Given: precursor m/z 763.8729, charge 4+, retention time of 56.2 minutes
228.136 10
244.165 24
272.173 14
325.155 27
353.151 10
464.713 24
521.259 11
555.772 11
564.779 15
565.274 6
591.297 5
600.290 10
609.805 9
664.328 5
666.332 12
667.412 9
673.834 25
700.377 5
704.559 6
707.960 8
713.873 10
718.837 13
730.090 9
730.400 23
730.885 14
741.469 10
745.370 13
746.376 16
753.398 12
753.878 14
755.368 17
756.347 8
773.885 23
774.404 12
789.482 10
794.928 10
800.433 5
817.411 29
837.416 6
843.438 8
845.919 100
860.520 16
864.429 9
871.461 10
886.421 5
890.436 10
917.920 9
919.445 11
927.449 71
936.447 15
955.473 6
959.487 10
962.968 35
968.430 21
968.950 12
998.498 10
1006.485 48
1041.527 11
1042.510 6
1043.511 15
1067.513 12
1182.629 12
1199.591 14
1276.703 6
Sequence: KHEALM(ox)SDLSAYGSSIQALREQAQSC(cam)R - 0.90
Monoisotopic mass: 3051.4502 Da; Precursor mass error: +4.0 ppm; Explained intensity: 40%; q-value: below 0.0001; Observed mass: 3051.462 Da
Marked peaks: 464.713 = b8++, 521.259 = b9++, 555.772 = b10-H2O++, 600.290 = b11++, 609.805 = y10++, 673.834 = y11++, 773.885 = y13++, 817.411 = y14++, 845.919 = y15++, 927.449 = y16++, 962.968 = y17++, 1006.485 = y18++

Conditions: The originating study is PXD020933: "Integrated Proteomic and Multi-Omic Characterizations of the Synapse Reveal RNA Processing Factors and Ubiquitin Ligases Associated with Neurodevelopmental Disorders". Species in the dataset: Homo sapiens and Mus musculus. Experimental condition: strain: hiPSC-derived induced neurons; material: induced neurons; time: 3 weeks; extract: postsynaptic density fraction. Digestion was done with trypsin. Precursors were fragmented using HCD; instrument: Q Exactive.